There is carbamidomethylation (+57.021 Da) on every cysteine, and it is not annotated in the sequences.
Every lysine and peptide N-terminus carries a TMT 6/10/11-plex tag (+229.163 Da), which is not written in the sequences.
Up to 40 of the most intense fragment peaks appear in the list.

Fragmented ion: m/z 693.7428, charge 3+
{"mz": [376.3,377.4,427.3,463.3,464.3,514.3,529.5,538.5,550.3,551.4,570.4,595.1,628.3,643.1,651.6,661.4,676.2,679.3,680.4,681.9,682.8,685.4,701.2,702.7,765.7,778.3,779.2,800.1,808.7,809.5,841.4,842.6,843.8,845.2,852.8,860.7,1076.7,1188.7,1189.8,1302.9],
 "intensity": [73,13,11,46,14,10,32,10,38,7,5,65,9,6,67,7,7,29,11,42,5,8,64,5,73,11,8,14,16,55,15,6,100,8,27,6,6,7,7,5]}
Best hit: NLIDGVSFLLVESSK [confident]
PTMs: only the fixed ones
Elemental formula: C89[13C]8H161N19[15N]2O28
Matched intensity: 80%
Protein's organism: Paratrimastix pyriformis
Precursor neutral mass: 2078.207 Da
Identified fragments: y1 (376.3) | y1 13C (377.4) | y2 (463.3) | y2 13C (464.3) | b8-H2O²⁺ (529.5) | b8²⁺ (538.5) | y3 (550.3) | y3 13C (551.4) | b3 (570.4) | b9²⁺ (595.1) | b10²⁺ (651.6) | y4-H2O (661.4) | y4 (679.3) | y4 13C (680.4) | b4 (685.4) | b11²⁺ (701.2) | b12²⁺ (765.7) | y5 (778.3) | b13-H2O²⁺ (800.1) | b13²⁺ (808.7) | b6 (841.4) | b6 13C (842.6) | b14-H2O²⁺ (843.8) | b14²⁺ (852.8) | b9 (1188.7)

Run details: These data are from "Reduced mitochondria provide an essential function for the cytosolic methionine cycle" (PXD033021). Sample organism: Paratrimastix pyriformis. Sample conditions: material: cells; tmt channels: differential centrifugation subcellular fractions (LOPIT). Digestion was done with trypsin. For these measurements the instrument was Orbitrap Fusion and fragmentation was done by CID. Fragment masses are of low resolution, good to about 0.5 m/z.